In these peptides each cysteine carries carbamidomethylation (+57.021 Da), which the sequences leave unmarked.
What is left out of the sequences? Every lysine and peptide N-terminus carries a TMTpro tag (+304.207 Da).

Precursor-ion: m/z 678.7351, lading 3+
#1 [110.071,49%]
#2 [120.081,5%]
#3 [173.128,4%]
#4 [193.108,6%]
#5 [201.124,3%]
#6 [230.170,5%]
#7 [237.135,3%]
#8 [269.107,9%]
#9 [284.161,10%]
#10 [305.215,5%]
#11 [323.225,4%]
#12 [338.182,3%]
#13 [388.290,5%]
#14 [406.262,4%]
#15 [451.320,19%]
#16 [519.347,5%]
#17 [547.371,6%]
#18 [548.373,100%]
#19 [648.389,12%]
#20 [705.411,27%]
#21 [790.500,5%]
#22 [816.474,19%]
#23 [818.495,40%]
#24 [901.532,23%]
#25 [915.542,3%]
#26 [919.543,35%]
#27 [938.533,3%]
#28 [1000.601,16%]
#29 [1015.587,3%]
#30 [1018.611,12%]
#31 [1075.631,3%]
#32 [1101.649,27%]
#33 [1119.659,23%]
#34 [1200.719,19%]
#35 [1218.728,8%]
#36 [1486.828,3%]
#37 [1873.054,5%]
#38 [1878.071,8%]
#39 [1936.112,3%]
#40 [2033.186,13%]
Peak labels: 451.320 is y1, 548.373 is y2, 816.474 is y4, 915.542 is y5, 406.262 is b1, 519.347 is b2, 648.389 is b3, 705.411 is b4, 818.495 is b5, 919.543 is b6, 1018.611 is b7, 1119.659 is b8, 1218.728 is b9, 1486.828 is b11, 901.532 is b6-H2O, 1000.601 is b7-H2O, 1101.649 is b8-H2O, 1200.719 is b9-H2O, 790.500 is a5, 173.128 is int. TV-CO, 201.124 is int. TV, 237.135 is int. VH, 269.107 is int. HM, 338.182 is int. TVH, 110.071 is H immonium, 305.215 is intact tag
Plausible peptides:
* TIEGITVTVHMPK | 99%
Formula: C79[13C]14H158N18[15N]4O25S; Calculated mass: 2033.1840 Da; Mass error: -0.3 ppm; Bonds covered: 11 of 12

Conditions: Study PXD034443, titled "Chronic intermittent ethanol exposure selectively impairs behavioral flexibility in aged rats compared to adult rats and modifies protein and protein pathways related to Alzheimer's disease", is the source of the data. Organism: Rattus norvegicus. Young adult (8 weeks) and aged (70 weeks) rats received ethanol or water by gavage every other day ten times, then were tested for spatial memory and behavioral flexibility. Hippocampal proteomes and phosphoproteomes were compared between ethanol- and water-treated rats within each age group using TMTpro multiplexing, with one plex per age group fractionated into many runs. The sample: material: hippocampus; time: young adult (8 weeks old at start); tmt mix: ethanol gavage and water gavage rats; fraction: 11. Enzyme: trypsin. Acquisition was done on Q Exactive HF.